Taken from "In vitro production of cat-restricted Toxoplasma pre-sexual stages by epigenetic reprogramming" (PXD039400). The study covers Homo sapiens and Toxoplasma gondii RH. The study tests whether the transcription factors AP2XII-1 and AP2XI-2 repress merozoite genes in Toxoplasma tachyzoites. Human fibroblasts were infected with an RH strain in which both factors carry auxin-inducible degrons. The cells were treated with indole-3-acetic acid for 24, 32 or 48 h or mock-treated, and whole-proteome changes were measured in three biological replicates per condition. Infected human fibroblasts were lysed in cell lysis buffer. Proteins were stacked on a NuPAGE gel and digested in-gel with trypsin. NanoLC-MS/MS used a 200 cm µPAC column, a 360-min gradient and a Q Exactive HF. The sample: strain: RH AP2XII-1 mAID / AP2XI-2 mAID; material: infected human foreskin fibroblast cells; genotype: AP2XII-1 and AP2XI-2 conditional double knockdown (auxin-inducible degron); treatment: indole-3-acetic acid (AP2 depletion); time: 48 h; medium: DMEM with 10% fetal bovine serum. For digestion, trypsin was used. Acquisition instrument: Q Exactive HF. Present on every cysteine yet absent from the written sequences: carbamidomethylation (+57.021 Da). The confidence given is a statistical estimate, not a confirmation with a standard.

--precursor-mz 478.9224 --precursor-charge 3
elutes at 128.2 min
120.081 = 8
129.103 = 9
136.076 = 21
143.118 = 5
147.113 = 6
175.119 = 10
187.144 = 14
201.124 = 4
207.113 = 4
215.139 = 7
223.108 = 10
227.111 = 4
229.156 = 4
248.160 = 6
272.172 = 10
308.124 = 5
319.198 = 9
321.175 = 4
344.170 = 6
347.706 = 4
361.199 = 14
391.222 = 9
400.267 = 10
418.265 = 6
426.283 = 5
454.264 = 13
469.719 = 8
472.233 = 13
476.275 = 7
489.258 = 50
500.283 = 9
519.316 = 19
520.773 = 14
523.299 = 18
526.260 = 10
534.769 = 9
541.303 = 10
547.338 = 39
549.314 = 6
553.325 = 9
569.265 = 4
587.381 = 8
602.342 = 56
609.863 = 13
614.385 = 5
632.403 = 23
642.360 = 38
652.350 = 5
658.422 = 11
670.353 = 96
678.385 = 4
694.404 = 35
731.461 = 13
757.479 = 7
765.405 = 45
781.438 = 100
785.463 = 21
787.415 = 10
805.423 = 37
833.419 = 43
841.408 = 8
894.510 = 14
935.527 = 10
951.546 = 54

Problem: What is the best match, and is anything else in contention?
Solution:
#1 SRPLSEYLQWR (99%)

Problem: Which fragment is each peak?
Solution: 670.353 -> b6 | 602.342 -> y4 | 489.258 -> y3 | 765.405 -> y5 | 833.419 -> b7 | 642.360 -> a6 | 805.423 -> a7 | 136.076 -> Y immonium | 523.299 -> b5-H2O | 361.199 -> y2 | 472.233 -> y3-NH3 | 175.119 -> y1 | 344.170 -> y2-NH3 | 227.111 -> b2-NH3